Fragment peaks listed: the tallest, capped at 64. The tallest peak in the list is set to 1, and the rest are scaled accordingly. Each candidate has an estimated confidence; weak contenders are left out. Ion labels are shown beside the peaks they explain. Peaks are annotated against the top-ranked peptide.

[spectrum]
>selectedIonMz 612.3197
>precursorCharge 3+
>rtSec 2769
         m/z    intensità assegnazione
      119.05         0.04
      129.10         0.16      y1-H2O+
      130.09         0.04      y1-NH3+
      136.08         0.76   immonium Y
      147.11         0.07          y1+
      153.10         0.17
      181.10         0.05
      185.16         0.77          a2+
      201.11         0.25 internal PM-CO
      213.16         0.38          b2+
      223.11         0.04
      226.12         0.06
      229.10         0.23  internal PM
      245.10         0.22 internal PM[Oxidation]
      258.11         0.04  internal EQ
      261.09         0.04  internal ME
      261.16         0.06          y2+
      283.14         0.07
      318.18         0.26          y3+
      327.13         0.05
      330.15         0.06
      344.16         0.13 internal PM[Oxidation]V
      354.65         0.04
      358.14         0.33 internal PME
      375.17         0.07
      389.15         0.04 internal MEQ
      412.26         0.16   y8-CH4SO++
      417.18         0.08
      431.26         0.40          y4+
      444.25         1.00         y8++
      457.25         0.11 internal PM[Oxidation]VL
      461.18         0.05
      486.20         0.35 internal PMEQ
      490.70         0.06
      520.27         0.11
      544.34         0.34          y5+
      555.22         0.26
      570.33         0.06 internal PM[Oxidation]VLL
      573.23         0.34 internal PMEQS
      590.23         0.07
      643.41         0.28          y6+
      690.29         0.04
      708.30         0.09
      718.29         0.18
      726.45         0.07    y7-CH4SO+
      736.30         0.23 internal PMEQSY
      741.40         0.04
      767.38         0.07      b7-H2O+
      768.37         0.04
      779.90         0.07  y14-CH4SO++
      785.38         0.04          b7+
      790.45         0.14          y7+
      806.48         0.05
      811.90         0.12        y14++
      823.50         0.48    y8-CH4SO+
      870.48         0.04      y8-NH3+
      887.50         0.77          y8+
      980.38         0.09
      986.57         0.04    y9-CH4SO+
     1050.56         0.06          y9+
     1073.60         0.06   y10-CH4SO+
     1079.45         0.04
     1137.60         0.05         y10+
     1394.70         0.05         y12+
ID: IVPMEQSYPM[Oxidation]VLLGNK
Confidence in the match: almost certain
Modified residues: oxidation on M10; Chemical formula: C82H135N19O24S2; Theoretical neutral mass: 1833.9369 Da; Mass error: +0.2 ppm; Intensity explained: 83%; From protein: Ras-related protein Rab-7b (RAB7B, Q96AH8); Location: 110-125; Observed mass: 1833.937 Da; Order taken from the database: I1-V2, P3-M4, E5-Q6

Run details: Sample origin: Homo sapiens. Digestion protease: trypsin. Ion dissociation was performed by HCD.